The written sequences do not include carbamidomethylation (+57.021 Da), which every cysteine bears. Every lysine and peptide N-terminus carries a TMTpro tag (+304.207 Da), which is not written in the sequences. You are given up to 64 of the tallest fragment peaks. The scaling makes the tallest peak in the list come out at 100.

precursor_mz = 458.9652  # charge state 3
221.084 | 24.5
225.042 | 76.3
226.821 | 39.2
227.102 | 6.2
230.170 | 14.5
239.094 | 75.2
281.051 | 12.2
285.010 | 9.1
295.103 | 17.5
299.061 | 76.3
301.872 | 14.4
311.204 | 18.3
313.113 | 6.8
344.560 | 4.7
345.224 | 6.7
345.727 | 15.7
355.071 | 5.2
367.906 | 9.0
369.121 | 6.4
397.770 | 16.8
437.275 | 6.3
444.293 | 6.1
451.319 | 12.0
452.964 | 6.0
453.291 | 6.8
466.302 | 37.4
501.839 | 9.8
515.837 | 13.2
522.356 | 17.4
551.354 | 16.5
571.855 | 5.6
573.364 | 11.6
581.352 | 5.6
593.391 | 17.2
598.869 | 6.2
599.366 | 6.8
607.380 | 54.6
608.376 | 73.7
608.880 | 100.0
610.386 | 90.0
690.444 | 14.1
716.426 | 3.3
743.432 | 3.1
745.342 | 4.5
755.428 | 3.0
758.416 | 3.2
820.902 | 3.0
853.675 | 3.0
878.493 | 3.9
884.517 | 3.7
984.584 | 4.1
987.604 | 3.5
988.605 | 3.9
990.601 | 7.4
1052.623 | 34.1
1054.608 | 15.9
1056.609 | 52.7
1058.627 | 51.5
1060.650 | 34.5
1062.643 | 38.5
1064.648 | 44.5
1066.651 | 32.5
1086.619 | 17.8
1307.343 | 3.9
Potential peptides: {"GKHVAVR": "90%"}
PTMs: only the fixed ones | Molecular formula: C49[13C]14H109N15[15N]4O14 | Monoisotopic mass: 1373.8752 Da | Error: -1.1 ppm | Backbone bonds with an ion: 4 of 6 | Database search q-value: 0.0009 | Neutral mass: 1373.874 Da
Annotated peaks:
221.084 | 24.5 unassigned
225.042 | 76.3 unassigned
226.821 | 39.2 unassigned
227.102 | 6.2 unassigned
230.170 | 14.5 unassigned
239.094 | 75.2 unassigned
281.051 | 12.2 unassigned
285.010 | 9.1 unassigned
295.103 | 17.5 unassigned
299.061 | 76.3 unassigned
301.872 | 14.4 unassigned
311.204 | 18.3 unassigned
313.113 | 6.8 unassigned
344.560 | 4.7 unassigned
345.224 | 6.7 y3
345.727 | 15.7 unassigned
355.071 | 5.2 unassigned
367.906 | 9.0 unassigned
369.121 | 6.4 unassigned
397.770 | 16.8 b2^2+
437.275 | 6.3 unassigned
444.293 | 6.1 y4
451.319 | 12.0 unassigned
452.964 | 6.0 precursor-H2O^3+
453.291 | 6.8 precursor-NH3^3+
466.302 | 37.4 b3^2+
501.839 | 9.8 unassigned
515.837 | 13.2 b4^2+
522.356 | 17.4 unassigned
551.354 | 16.5 b5^2+
571.855 | 5.6 unassigned
573.364 | 11.6 unassigned
581.352 | 5.6 y5
593.391 | 17.2 unassigned
598.869 | 6.2 unassigned
599.366 | 6.8 unassigned
607.380 | 54.6 unassigned
608.376 | 73.7 unassigned
608.880 | 100.0 unassigned
610.386 | 90.0 unassigned
690.444 | 14.1 unassigned
716.426 | 3.3 unassigned
743.432 | 3.1 unassigned
745.342 | 4.5 unassigned
755.428 | 3.0 unassigned
758.416 | 3.2 unassigned
820.902 | 3.0 unassigned
853.675 | 3.0 unassigned
878.493 | 3.9 unassigned
884.517 | 3.7 unassigned
984.584 | 4.1 unassigned
987.604 | 3.5 unassigned
988.605 | 3.9 unassigned
990.601 | 7.4 unassigned
1052.623 | 34.1 unassigned
1054.608 | 15.9 unassigned
1056.609 | 52.7 unassigned
1058.627 | 51.5 unassigned
1060.650 | 34.5 unassigned
1062.643 | 38.5 unassigned
1064.648 | 44.5 unassigned
1066.651 | 32.5 unassigned
1086.619 | 17.8 unassigned
1307.343 | 3.9 unassigned

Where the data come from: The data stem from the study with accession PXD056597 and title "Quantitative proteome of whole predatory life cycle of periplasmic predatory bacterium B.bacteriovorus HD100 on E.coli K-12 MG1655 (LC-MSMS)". The sample was obtained from Bdellovibrio bacteriovorus HD100. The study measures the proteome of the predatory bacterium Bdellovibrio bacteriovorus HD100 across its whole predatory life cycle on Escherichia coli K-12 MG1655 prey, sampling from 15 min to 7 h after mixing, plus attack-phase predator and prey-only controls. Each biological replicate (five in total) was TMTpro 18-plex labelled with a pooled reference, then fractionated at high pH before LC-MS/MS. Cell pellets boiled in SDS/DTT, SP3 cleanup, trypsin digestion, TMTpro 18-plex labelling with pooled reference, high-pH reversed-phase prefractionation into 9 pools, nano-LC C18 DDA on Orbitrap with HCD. The sample: strain: HD100 and K-12 MG1655; material: cell pellet; genotype: wild type; medium: Ca/HEPES buffer. Proteins were digested with trypsin. Analysis was carried out on Orbitrap Fusion Lumos.